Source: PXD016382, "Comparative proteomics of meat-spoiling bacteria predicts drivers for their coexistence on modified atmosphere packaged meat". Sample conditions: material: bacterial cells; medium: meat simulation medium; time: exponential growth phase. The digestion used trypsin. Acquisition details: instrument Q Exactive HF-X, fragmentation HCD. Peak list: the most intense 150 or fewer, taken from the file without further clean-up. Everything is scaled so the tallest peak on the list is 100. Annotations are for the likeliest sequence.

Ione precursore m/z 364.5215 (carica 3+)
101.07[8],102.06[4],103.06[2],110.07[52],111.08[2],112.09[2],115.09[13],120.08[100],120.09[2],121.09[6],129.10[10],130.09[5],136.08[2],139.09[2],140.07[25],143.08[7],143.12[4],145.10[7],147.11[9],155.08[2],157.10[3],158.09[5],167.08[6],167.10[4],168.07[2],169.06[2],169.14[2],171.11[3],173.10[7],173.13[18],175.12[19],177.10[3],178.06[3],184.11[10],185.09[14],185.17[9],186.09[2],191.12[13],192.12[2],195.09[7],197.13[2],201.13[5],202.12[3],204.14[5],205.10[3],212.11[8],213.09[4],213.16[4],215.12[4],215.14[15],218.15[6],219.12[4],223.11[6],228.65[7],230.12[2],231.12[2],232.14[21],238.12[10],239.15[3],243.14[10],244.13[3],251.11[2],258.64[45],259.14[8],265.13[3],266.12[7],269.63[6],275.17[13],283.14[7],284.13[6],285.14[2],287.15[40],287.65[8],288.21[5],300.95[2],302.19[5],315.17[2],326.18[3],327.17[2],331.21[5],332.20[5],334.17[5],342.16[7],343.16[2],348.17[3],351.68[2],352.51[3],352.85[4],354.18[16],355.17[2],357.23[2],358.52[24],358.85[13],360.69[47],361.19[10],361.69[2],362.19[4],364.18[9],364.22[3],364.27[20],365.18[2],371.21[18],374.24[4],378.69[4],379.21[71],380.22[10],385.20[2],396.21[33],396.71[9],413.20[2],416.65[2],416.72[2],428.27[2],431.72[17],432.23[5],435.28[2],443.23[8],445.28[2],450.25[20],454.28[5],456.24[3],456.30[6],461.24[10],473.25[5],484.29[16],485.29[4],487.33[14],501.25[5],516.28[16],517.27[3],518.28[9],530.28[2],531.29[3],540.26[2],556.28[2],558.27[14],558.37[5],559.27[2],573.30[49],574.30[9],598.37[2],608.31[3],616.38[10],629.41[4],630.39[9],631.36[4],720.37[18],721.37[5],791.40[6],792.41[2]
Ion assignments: 175.12 = y1+ +R; 232.14 = y2+ +G; 379.21 = y3+ +F; 516.28 = y4+ +H; 258.64 = y4++; 573.30 = y5+ +G; 287.15 = y5++; 720.37 = y6+ +F; 360.69 = y6++; 791.40 = y7+ +A; 396.21 = y7++; 431.72 = y8++ +A; 230.12 = b2+ +QT; 158.09 = y1-NH3+; 215.12 = y2-NH3+; 362.19 = y3-NH3+; 212.11 = b2-H2O+; 213.09 = b2-NH3+; 283.14 = b3-H2O+; 284.13 = b3-NH3+; 354.18 = b4-H2O+; 355.17 = b4-NH3+; 501.25 = b5-H2O+; 558.27 = b6-H2O+; 348.17 = b7-H2O++; 101.07 = a1+; 202.12 = a2+; 358.52 = parent-H2O+++; 115.09 = int AA-CO; 143.08 = int AA; 145.10 = int TA-CO; 155.08 = int TA-H2O; 173.10 = int TA; 177.10 = int FG-CO; 191.12 = int AF-CO; 205.10 = int FG; 219.12 = int AF; 244.13 = int TAA; 285.14 = int HF; 342.16 = int FGH; 110.07 = imm H; 112.09 = imm R-NH3; 120.08 = imm F; 111.08 = imm H iso1; 121.09 = imm F iso1; 192.12 = int AF-CO iso1; 259.14 = y4++ iso1; 287.65 = y5++ iso1; 343.16 = int FGH iso1; 358.85 = parent-H2O+++ iso1; 361.19 = y6++ iso1; 361.69 = y6++ iso2; 380.22 = y3+ iso1; 396.71 = y7++ iso1; 432.23 = y8++ iso1; 559.27 = b6-H2O+ iso1; 574.30 = y5+ iso1; 721.37 = y6+ iso1; 792.41 = y7+ iso1
Peptide call: QTAAFGHFGR
Posterior probability: 0.99
Modified residues: none; Elemental formula: C49H70N16O13; Calculated monoisotopic mass: 1090.5308 Da; Intensity explained: 61%; Bond coverage: 8 of 9; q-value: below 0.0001; Neutral mass: 1090.543 Da; Order not shown by the fragments: Q1-T2